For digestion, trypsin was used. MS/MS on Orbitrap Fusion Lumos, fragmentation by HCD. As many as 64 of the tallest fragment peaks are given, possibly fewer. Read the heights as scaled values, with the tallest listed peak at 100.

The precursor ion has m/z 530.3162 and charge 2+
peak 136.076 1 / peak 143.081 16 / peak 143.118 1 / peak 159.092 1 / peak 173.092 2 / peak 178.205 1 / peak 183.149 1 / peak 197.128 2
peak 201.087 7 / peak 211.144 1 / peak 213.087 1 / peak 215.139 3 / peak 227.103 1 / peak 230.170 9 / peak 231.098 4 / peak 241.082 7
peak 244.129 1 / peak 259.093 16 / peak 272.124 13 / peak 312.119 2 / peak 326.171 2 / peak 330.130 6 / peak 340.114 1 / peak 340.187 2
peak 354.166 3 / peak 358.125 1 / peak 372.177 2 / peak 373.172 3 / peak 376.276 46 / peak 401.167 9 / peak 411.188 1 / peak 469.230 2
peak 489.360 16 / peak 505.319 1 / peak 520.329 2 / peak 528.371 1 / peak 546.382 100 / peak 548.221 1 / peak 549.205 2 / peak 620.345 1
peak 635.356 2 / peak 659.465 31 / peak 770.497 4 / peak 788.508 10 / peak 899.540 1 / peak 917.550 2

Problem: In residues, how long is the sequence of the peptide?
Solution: Residues: 8.

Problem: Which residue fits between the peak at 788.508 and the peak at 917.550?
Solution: gap=129.042; residue=glutamate (E); residue mass=129.043

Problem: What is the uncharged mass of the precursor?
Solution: 1058.618 Da, which is the difference m/z − 1.00728 multiplied by 2.

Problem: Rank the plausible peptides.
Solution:
  AAEEIGIK[TMT6plex] (0.99)

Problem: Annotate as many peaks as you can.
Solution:
y3	546.382
y1	376.276
y4	659.465
y2	489.360
b2	143.081
int EE	259.093
b3	272.124
y5	788.508
b4	401.167
tag ion	230.170
int EE-H2O	241.082
int AE	201.087
int AEE	330.130
y5-H2O	770.497
int EE-CO	231.098
a4	373.172
int EEI-H2O	354.166
int AEE-H2O	312.119
y6	917.550
int AE-CO	173.092
int EEI	372.177
a3	244.129
y3-H2O	528.371
y6-H2O	899.540

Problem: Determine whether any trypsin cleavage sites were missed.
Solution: No site was missed.

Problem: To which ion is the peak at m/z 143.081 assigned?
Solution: At m/z 143.081: b2, corresponding to the first 2 residues (AA), charge 1+.